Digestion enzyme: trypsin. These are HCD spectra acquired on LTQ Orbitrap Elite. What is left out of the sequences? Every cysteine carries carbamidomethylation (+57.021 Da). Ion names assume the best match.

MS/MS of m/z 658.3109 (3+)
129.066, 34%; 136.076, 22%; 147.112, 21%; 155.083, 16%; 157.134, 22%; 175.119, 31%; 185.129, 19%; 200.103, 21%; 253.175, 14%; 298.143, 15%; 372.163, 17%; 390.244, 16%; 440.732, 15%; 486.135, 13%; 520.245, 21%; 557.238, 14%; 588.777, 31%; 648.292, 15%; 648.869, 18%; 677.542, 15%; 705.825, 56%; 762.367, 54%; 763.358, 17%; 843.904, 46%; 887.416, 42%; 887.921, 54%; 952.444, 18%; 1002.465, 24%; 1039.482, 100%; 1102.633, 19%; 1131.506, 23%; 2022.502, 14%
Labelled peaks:
ion	m/z
b2	129.066
Imm-Y	136.076
y1	175.119
b3	200.103
internal-PEA	298.143
y9++	520.245
y10++	588.777
y12++	705.825
y13++	762.367
y14++	843.904
y15++	887.416
y15++ 13C	887.921
y9	1039.482
Candidates, best first:
- AGASYISFHPEASEHVDR | good, 90%
Mods: none
Calculated mass: 1971.9075 Da
Matched intensity: 62%
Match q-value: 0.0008
Measured neutral mass: 1971.911 Da
Residues the ladder does not order: A1-G2, S7-F8, P10-D17